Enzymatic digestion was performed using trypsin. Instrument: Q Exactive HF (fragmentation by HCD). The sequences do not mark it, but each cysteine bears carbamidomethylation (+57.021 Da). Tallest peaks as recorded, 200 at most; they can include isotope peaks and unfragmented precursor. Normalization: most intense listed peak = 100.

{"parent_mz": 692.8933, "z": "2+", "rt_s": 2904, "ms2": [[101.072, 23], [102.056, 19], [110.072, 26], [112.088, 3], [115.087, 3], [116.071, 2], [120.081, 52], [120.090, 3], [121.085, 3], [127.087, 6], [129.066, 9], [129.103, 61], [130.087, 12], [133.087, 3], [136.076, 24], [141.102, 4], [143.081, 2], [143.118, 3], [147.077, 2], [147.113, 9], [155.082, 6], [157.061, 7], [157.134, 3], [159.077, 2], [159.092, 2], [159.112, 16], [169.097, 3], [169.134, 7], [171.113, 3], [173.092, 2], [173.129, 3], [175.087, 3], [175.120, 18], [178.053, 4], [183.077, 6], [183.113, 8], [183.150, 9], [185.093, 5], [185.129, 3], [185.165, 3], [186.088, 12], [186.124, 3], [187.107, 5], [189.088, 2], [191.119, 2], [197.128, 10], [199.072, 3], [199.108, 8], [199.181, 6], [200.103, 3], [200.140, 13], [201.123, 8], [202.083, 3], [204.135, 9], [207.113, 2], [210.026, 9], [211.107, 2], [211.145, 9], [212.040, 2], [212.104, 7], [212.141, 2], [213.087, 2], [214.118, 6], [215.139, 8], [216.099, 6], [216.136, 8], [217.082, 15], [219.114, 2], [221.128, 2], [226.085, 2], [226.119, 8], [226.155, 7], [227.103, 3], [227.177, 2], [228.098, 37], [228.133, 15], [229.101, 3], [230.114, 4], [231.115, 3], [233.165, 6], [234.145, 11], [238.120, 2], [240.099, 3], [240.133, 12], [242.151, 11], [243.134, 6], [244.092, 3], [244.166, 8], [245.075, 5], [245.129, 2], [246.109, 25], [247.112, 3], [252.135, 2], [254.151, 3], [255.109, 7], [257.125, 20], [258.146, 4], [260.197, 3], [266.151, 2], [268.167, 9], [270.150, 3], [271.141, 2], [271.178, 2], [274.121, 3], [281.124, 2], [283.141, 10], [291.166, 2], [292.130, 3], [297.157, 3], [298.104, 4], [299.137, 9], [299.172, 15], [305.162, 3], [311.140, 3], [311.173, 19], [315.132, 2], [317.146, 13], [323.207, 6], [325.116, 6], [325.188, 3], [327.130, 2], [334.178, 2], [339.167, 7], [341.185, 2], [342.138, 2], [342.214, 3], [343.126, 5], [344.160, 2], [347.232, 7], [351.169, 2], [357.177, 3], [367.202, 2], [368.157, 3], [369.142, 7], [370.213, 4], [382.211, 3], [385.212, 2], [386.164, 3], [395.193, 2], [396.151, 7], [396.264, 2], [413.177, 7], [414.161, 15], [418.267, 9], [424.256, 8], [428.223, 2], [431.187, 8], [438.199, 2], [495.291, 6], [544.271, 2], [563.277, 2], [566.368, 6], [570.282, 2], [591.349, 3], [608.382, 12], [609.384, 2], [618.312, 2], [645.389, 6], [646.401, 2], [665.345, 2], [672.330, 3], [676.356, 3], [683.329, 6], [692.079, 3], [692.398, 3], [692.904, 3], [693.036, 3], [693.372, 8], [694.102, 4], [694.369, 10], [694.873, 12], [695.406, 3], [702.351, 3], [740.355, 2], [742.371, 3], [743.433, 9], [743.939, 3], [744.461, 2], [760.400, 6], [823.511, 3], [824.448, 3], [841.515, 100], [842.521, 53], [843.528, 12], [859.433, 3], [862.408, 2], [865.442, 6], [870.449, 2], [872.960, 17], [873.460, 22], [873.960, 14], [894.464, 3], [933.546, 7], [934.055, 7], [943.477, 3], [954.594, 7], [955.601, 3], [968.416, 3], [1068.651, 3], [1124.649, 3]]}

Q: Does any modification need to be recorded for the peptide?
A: Negative.

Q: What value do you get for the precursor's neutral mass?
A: Evaluating 2 × (m/z − 1.00728) gives 1383.772 Da.

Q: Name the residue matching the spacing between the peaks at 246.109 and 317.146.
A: The spacing comes out at 71.037. That corresponds to alanine (A), residue mass 71.037.

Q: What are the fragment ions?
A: 129.10 = y1-H2O; 130.09 = y1-NH3; 147.08 = a2; 147.11 = y1; 157.06 = b2-H2O; 212.10 = internal SAA-H2O; 216.14 = y2-H2O; 228.10 = b3-H2O; 229.10 = b3-H2O isotope; 230.11 = internal SAA; 234.15 = y2; 246.11 = b3; 247.11 = b3 isotope; 257.13 = internal AAN; 299.14 = b4-H2O; 299.17 = internal ANI; 311.17 = internal PVN; 317.15 = b4; 325.19 = internal NIP; 347.23 = y3; 413.18 = b5-H2O; 414.16 = b5-NH3; 418.27 = y4; 424.26 = internal NIPV; 431.19 = b5; 495.29 = internal PVNLA; 544.27 = b6; 608.38 = internal PVNLAL; 609.38 = internal PVNLAL isotope; 645.39 = y6; 744.46 = y7; 823.51 = y8-H2O; 841.52 = y8; 842.52 = y8 isotope; 843.53 = y8 2nd isotope; 954.59 = y9; 955.60 = y9 isotope; 1068.65 = y10

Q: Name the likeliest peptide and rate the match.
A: {"SSAANIPVNLALSK": "very high, 99%"}